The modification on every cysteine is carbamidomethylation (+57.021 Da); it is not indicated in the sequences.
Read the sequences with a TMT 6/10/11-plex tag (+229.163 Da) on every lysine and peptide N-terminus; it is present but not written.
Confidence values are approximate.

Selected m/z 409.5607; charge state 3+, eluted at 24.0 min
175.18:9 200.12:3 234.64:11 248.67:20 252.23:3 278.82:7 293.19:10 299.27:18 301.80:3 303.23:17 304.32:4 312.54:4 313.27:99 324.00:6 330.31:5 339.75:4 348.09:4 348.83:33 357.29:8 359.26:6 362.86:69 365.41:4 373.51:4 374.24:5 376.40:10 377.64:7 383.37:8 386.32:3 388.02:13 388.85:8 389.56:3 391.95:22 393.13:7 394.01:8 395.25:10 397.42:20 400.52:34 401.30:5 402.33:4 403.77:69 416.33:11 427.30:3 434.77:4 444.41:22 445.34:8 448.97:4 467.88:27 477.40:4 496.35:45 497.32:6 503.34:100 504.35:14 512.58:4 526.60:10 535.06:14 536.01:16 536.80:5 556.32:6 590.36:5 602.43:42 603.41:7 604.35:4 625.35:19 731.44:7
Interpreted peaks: 175.18 y1, 248.67 b2(2+), 252.23 y4(2+), 301.80 y5(2+), 303.23 y2, 313.27 b3(2+), 357.29 y6-18(2+), 359.26 b1, 362.86 b4(2+), 397.42 b5-18(2+), 403.77 precursor-18(3+), 416.33 y3, 434.77 y7(2+), 496.35 b2, 497.32 b2+i, 503.34 y4, 504.35 y4+i, 602.43 y5, 603.41 y5+i, 625.35 b3, 731.44 y6
Potential peptides: {"EHEVSIQR": 0.99}
Modified residues: only the fixed ones; Molecular formula: C49[13C]4H88N15[15N]O17; Theoretical neutral mass: 1225.6618 Da; Explained intensity: 59%; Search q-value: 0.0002; Source protein: Golgin subfamily A member 4 (GOLGA4, Q13439); Position in protein: 742-749; Stretches of unproven order: none

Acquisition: Organism: Homo sapiens. The protein sample was treated with trypsin for digestion. Acquisition: CID on Orbitrap Fusion Lumos. Fragments were measured at unit resolution, so match them within 0.5 m/z.